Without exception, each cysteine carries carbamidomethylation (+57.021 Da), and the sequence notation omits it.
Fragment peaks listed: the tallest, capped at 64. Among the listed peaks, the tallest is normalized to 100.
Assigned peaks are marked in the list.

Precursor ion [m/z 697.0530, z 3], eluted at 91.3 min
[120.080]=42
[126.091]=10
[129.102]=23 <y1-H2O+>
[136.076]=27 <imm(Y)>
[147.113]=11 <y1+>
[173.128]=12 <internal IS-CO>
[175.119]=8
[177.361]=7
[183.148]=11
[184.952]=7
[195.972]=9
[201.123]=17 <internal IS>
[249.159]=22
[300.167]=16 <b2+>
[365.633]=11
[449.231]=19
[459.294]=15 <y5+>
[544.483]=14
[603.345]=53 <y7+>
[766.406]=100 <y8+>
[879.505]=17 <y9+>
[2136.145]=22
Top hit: IWINNANAISLIYSGAGALK - 0.90
PTMs: none
Calculated monoisotopic mass: 2088.1368 Da
Error: +0.2 ppm
Share of listed intensity explained: 61%
Cleavages seen: 6 of 19
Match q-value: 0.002
Measured neutral mass: 2088.137 Da
Order not fixed by the main ion series: I1-W2, I3-L11, S14-G15, A16-L19

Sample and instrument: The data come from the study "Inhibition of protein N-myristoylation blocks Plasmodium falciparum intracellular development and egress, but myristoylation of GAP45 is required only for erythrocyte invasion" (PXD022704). The origin of the sample is Plasmodium falciparum 3D7. The sample: strain: 3D7; material: schizont-stage parasites (saponin-lysed infected erythrocytes); treatment: vehicle (DMSO); time: 11 hours labelling, 34 to 45 hours post-invasion; medium: RPMI 1640 with Albumax II; extract: YnMyr-labelled proteins, neutravidin enriched. Proteins were subjected to digestion with trypsin. Tandem mass spectra were obtained on Q Exactive.